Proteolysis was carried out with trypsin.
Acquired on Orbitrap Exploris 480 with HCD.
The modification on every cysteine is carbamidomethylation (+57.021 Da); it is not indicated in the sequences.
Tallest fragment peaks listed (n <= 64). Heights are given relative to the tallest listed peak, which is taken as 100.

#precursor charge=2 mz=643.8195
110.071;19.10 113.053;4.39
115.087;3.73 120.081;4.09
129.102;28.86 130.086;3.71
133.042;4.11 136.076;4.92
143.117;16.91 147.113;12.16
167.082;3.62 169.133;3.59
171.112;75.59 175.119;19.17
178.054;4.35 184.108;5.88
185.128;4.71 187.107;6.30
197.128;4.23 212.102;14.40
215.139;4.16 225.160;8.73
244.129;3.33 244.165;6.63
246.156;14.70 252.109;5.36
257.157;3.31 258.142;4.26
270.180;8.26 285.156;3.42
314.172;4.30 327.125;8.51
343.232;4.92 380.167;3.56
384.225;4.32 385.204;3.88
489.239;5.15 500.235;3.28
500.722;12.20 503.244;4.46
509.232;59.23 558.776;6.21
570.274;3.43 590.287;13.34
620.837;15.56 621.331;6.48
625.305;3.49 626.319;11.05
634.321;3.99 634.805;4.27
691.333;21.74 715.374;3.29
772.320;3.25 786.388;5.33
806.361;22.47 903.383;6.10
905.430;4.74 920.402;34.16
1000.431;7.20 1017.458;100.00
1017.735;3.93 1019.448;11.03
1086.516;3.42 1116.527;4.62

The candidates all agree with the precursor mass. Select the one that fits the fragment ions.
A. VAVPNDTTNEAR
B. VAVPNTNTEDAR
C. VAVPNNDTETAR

Option A.

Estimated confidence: 99%
Identified fragments:
| m/z | ion |
|---|---|
| 1017.458 | y9+ |
| 171.112 | b2+ |
| 509.232 | y9++ |
| 920.402 | y8+ |
| 806.361 | y7+ |
| 691.333 | y6+ |
| 175.119 | y1+ |
| 143.117 | a2+ |
| 246.156 | y2+ |
| 212.102 | int PN |
| 590.287 | y5+ |
| 500.722 | y9-NH3++ |
| 270.180 | b3+ |
| 1000.431 | y9-NH3+ |
| 903.383 | y8-NH3+ |
| 184.108 | int PN-CO |
| 489.239 | y4+ |
| 1116.527 | y10+ |
| 197.128 | int VP |
| 169.133 | int VP-CO |